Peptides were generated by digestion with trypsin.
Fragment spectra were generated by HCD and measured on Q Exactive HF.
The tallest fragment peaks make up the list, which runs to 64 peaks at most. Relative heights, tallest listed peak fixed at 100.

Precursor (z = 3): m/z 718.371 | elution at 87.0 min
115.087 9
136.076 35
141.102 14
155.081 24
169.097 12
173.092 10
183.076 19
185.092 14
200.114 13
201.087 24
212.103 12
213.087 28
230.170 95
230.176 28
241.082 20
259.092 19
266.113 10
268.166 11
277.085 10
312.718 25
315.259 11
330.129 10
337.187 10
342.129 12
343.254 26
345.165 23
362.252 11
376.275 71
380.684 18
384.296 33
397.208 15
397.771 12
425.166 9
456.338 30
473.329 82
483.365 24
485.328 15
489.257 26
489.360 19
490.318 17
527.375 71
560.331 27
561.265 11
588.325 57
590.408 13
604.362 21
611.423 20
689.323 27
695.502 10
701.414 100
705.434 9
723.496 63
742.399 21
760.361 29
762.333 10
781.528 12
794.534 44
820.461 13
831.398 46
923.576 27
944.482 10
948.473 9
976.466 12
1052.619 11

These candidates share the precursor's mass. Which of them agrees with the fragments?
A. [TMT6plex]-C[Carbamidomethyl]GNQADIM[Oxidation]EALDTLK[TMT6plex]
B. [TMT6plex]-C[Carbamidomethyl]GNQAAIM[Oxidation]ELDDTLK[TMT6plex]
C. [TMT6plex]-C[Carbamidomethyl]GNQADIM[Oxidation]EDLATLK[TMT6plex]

B. How many b and y ions does each candidate match? 7 for A, 10 for B and 6 for C.

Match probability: 99%
Ion assignments:
230.17	whole tag
376.28	y1
489.36	y2
561.27	b3
590.41	y3
689.32	b4
705.43	y4
760.36	b5
820.46	y5
831.40	b6
944.48	b7